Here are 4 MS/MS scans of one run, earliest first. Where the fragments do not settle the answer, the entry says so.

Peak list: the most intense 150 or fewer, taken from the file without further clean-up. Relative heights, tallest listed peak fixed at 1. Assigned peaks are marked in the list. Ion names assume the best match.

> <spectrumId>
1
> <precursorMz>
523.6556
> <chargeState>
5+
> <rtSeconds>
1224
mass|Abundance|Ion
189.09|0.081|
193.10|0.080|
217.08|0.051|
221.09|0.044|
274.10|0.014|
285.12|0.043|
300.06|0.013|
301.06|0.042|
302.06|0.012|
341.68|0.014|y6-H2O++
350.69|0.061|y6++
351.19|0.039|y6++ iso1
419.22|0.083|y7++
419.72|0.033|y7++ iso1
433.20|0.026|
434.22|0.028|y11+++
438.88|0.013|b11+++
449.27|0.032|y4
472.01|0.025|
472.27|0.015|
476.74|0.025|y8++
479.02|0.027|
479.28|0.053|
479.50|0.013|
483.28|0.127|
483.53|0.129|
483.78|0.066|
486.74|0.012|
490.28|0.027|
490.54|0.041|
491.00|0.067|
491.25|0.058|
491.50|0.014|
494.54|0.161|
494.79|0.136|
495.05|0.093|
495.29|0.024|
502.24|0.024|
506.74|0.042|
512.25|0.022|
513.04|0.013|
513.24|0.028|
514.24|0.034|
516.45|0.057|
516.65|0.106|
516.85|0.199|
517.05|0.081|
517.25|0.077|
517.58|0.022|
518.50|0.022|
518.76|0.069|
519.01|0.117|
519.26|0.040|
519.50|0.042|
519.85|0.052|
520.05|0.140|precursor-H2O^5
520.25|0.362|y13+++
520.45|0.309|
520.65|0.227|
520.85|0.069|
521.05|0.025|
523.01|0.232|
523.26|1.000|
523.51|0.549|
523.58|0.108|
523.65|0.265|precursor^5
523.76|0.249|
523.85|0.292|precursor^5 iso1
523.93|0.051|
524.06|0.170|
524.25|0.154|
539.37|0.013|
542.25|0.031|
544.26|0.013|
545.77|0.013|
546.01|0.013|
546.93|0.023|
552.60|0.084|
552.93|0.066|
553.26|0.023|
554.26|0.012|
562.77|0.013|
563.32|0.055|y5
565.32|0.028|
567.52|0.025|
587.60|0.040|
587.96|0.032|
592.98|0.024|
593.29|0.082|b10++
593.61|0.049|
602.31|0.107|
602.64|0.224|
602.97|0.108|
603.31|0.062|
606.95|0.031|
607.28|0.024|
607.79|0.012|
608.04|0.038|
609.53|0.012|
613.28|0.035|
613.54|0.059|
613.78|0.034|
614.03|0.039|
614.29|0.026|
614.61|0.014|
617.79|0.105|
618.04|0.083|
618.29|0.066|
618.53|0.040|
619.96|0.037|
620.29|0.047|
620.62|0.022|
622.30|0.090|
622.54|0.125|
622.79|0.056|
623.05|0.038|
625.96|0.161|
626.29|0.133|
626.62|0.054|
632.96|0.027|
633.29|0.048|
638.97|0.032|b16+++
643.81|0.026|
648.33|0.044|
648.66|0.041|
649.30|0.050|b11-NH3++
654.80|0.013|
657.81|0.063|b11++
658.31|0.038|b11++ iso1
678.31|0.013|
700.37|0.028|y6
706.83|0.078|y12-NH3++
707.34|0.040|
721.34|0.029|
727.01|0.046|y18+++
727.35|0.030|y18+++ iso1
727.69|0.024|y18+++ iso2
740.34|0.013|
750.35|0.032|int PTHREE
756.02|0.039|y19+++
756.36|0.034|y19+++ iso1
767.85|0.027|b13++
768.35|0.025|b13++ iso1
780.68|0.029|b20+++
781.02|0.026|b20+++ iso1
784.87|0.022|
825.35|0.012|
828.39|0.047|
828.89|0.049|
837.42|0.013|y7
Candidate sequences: {"KGYSPTHREEEYGKN(+0.98)HHNSSKK": "90%", "KGYSPTHREEEYGKNHHNSSKK as its M+1 isotope": "10%"}
A deamidated peptide is hard to tell from a heavier isotope of the unmodified one.
Theoretical neutral mass: 2613.2320 Da
Protein: Filaggrin (FLG, P20930)
Neutral mass: 2613.242 Da

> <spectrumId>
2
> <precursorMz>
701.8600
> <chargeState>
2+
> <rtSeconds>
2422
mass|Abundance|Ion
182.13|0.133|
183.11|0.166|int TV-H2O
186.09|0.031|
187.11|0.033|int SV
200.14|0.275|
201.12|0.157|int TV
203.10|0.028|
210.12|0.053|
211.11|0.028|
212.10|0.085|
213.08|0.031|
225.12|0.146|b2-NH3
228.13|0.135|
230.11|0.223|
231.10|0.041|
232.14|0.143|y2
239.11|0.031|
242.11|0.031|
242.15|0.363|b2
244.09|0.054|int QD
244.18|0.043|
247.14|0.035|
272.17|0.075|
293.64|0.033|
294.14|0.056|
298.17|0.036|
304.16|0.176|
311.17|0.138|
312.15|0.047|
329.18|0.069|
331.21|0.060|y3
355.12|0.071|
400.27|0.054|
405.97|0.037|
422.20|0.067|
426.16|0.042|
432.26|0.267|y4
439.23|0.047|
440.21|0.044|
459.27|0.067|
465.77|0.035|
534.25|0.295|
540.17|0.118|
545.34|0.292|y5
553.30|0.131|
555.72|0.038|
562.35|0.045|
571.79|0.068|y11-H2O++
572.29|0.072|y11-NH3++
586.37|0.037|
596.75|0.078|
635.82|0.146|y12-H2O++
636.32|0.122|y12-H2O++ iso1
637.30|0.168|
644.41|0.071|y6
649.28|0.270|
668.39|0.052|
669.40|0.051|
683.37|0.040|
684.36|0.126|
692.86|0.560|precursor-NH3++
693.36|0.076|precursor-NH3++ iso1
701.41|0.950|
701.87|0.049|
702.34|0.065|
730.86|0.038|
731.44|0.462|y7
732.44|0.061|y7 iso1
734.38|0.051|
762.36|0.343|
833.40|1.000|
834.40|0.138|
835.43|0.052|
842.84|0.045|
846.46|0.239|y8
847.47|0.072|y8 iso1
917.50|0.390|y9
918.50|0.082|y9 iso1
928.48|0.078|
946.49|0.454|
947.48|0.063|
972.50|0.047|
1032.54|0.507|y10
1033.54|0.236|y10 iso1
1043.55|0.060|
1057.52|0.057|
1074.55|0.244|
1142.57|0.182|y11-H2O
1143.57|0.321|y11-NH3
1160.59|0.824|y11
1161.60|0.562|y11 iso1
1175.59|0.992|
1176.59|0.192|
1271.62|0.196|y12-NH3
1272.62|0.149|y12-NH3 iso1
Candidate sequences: {"IQQDADSVITVGR as its M+1 isotope": "90%"}
Theoretical neutral mass: 1400.7260 Da
Protein: Golgi resident protein GCP60 (ACBD3, Q9H3P7)
Neutral mass: 1401.705 Da (M+1 peak)
Further peaks fit a co-eluting peptide: QVTQLAIDTEER (2+), giving b2 228.13, y2 304.16, b3 329.18, y4 534.25, y5 649.28, y6 762.36, y7 833.40, y8 946.49, y10 1175.59

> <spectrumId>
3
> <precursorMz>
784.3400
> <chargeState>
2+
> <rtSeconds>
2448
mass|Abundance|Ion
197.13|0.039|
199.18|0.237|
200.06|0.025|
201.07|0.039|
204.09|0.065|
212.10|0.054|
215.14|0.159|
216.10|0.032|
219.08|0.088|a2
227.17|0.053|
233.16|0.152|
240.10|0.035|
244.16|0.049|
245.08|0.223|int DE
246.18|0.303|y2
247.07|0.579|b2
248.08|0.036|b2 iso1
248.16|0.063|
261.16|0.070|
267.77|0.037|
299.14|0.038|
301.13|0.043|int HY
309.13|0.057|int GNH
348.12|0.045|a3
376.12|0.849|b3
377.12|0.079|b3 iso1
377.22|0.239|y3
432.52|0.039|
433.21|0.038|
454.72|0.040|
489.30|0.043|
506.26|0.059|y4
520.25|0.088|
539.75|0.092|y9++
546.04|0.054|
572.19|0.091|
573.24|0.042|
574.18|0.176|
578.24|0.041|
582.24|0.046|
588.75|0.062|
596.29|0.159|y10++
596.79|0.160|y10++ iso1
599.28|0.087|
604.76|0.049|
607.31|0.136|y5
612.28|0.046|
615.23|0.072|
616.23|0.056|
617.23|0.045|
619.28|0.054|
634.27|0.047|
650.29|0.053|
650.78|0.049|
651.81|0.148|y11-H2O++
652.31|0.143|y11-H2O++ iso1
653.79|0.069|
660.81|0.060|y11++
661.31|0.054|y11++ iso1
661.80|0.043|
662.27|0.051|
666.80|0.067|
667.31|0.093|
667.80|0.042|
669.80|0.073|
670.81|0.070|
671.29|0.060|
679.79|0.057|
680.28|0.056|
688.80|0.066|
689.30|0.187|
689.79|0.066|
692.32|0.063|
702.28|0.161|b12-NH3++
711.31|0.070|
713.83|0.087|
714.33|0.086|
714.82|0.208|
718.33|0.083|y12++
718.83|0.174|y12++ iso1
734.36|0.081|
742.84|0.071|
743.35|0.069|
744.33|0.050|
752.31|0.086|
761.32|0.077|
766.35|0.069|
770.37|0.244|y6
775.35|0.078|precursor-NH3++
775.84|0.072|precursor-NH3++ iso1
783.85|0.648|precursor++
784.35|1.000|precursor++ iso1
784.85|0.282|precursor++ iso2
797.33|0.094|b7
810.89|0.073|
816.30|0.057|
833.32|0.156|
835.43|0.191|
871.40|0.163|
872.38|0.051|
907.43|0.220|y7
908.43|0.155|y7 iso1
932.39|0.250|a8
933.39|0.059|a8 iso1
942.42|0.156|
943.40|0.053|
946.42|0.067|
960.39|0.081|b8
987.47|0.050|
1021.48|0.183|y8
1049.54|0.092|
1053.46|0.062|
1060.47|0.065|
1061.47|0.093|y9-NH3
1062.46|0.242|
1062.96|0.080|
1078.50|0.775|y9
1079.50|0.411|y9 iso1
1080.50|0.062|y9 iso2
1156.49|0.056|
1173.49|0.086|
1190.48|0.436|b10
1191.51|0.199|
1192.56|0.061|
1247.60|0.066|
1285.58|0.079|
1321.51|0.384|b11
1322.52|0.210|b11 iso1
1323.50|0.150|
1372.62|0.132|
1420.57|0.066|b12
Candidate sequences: {"MDEIGNHYTEMVK as its M+1 isotope": "90%"}
Theoretical neutral mass: 1565.6854 Da
Protein: Protein POF1B (POF1B, Q8WVV4)
Neutral mass: 1566.665 Da (M+1 peak)

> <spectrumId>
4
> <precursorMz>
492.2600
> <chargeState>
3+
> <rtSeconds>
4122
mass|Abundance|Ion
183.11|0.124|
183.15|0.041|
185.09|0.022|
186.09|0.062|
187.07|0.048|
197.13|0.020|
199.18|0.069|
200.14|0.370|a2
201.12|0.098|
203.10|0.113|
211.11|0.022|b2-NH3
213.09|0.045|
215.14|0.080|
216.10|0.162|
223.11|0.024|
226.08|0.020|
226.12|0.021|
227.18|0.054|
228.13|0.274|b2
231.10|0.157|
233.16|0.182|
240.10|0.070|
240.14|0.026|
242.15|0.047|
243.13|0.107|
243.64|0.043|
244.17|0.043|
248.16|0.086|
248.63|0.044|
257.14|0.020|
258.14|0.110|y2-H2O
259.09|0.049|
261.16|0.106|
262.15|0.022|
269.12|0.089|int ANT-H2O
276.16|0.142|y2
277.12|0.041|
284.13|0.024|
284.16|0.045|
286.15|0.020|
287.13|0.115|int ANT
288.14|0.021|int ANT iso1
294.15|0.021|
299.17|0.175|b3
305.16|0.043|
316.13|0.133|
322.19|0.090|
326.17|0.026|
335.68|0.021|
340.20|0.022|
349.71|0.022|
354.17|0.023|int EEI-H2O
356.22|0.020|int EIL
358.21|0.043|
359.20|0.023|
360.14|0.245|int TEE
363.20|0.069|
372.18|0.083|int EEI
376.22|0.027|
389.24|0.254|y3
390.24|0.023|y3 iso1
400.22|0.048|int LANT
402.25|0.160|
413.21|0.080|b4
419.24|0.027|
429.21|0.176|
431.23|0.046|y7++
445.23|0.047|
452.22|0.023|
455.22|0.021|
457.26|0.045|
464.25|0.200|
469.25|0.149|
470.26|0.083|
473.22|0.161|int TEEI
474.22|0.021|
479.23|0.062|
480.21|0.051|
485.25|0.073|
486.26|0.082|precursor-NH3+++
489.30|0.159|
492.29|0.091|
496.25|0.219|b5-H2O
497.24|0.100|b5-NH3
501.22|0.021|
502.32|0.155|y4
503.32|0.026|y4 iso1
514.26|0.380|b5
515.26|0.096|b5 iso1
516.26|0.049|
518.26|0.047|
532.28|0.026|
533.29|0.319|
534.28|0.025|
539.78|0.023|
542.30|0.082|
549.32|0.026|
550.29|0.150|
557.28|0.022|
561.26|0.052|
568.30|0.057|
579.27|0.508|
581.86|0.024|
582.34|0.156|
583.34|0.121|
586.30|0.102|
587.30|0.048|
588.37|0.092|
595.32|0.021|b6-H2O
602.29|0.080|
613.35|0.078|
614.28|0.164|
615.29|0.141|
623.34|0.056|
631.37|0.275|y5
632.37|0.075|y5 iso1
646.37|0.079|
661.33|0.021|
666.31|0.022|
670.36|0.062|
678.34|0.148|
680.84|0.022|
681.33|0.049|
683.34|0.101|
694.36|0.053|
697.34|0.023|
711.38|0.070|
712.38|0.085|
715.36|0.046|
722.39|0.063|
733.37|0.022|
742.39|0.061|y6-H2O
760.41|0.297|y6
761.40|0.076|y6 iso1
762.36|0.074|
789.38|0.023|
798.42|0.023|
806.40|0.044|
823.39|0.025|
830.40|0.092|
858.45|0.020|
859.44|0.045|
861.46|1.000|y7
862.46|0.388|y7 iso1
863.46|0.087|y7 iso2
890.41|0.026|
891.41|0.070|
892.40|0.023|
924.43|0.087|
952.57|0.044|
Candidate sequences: {"NLANTVTEEILEK as its M+1 isotope": "80%", "NLAN(+0.98)TVTEEILEK": "10%"}
A deamidated peptide is hard to tell from a heavier isotope of the unmodified one.
Protein: Heterogeneous nuclear ribonucleoprotein Q (SYNCRIP, O60506)
Neutral mass: 1473.758 Da (M+1 peak)

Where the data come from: The sample analysed here came from Homo sapiens. Experimental condition: material: exosomes (extracellular vesicles) from AML blasts; clinical group: acute myeloid leukemia; method: LC-MS/MS, Q Exactive. The proteins underwent trypsin digestion. Acquired with HCD fragmentation.